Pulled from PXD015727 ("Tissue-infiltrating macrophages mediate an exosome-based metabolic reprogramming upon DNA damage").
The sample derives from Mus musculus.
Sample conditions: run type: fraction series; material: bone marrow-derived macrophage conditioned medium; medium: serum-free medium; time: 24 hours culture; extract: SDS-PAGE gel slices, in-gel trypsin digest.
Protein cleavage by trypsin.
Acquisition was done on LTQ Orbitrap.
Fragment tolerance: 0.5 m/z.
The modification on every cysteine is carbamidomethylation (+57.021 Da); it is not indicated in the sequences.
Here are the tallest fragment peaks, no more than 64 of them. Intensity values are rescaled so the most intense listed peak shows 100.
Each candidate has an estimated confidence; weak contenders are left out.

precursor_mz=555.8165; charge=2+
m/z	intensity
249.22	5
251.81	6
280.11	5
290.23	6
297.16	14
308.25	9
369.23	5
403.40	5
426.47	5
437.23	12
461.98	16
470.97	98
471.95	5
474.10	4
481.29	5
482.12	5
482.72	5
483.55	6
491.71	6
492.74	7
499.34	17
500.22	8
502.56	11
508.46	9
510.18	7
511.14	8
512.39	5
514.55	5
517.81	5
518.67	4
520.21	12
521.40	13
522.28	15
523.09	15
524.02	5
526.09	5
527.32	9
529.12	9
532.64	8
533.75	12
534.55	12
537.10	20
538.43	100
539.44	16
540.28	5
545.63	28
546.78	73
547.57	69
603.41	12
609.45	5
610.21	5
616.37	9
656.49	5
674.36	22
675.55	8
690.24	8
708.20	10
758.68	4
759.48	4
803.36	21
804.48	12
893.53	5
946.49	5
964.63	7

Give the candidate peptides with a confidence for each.
LGHEATVGKAK (99%)

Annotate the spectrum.
* 470.97 = y9++
* 546.78 = parent-H2O++
* 674.36 = y7
* 803.36 = y8
* 499.34 = y10++
* 603.41 = y6
* 437.23 = b4
* 804.48 = y8 M+1
* 502.56 = y5
* 708.20 = b7
* 308.25 = b3
* 675.55 = y7 M+1
* 690.24 = b7-H2O
* 964.63 = b10
* 290.23 = b3-H2O
* 251.81 = y5++
* 403.40 = y4
* 280.11 = a3
* 609.45 = b6
* 946.49 = b10-H2O
* 893.53 = b9
* 656.49 = y7-H2O